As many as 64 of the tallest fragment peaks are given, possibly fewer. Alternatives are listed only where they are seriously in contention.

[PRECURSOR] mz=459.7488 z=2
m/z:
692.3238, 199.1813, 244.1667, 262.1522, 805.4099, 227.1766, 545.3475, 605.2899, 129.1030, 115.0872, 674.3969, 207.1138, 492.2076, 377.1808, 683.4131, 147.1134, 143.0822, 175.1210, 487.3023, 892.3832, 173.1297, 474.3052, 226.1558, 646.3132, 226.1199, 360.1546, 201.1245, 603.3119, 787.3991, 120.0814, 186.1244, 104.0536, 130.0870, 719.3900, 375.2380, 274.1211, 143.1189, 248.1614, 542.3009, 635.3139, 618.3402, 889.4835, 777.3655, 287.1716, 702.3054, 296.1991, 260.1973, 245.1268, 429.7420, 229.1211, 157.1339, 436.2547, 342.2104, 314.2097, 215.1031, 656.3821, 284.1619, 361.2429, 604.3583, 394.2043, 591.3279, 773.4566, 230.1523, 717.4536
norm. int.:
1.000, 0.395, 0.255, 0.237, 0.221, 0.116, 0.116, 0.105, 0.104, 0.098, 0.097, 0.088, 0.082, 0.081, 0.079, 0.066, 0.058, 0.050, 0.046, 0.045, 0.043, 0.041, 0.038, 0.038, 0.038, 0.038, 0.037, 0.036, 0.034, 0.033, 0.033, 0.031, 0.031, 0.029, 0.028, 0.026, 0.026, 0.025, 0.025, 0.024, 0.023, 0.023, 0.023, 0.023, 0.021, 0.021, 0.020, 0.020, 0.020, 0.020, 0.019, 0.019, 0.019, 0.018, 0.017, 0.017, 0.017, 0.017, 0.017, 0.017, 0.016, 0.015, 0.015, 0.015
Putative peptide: ILSIDDSR (almost certain, 99%)
Molecular formula: C38H67N11O15; Error: +1.3 ppm; Matched intensity: 57%; Cleavages seen: 7 of 7; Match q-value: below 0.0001; Protein match: Aspartokinase (DVU_1913, Q72AS8); Protein's organism: Nitratidesulfovibrio vulgaris
Annotation: 173.1297 internal-LS-CO | 175.1210 y1 | 199.1813 a2 | 201.1245 internal-LS | 227.1766 b2 | 229.1211 internal-ID | 245.1268 y2-NH3 | 262.1522 y2 | 296.1991 b3-H2O | 314.2097 b3 | 360.1546 y3-NH3 | 377.1808 y3 | 394.2043 y7-H2O++ | 492.2076 y4 | 605.2899 y5 | 692.3238 y6 | 787.3991 y7-H2O | 805.4099 y7

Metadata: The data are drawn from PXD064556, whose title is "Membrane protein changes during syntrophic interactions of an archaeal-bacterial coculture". The study covers Nitratidesulfovibrio vulgaris str. Hildenborough and Methanococcus maripaludis S2. Sample details: material: whole cells; medium: CCMA medium, anaerobic, 37 °C; time: stationary phase. Enzyme used for proteolysis: trypsin. The instrument in this experiment was Orbitrap Exploris 480; ions were fragmented by HCD.